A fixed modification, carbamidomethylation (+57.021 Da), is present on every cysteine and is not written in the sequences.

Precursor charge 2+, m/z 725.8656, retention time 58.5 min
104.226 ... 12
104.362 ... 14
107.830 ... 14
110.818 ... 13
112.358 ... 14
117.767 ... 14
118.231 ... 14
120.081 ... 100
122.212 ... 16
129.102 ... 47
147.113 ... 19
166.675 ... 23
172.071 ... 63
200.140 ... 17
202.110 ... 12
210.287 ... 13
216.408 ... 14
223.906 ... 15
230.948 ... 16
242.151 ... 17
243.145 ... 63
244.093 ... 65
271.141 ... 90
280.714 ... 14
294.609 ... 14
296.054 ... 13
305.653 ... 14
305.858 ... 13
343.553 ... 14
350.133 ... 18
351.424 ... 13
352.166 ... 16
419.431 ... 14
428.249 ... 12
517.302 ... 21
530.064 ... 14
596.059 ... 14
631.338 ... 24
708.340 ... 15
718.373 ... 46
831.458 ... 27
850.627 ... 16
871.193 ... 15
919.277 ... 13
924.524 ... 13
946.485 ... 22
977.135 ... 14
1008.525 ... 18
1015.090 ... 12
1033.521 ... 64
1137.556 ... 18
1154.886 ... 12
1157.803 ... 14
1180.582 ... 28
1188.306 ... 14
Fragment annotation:
y1+ +K	147.113
y4+ +QEL	517.302
y5+ +N	631.338
y6+ +S	718.373
y7+ +L	831.458
y8+ +D	946.485
y9+ +S	1033.521
y10+ +F	1180.582
b2+ +[+43.0058]-AG	172.071
b3+ +V	271.141
y1-H2O+	129.102
a3+	243.145
FSD internal	350.133
imm F	120.081
Possible sequences: {"[+43.0058]-AGVFSDLSNQELK": "99%"}
Modified residues: carbamylation on the N-terminus; Formula: C62H99N17O23; Calculated monoisotopic mass: 1449.7100 Da; Species: Homo sapiens; Neutral mass: 1449.717 Da; Stretches of unproven order: A1-G2, Q10-L12

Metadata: Taxonomy: Homo sapiens. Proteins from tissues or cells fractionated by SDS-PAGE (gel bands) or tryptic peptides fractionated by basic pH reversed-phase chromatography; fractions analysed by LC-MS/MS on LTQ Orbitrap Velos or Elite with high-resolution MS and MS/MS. Sample conditions: clinical group: histologically normal; time: adult; material: kidney; extract: basic reversed-phase peptide fractionation; method: basic reversed-phase fractionation, LTQ Orbitrap Velos; fraction: 07. The digest was prepared with trypsin. Fragmentation: HCD.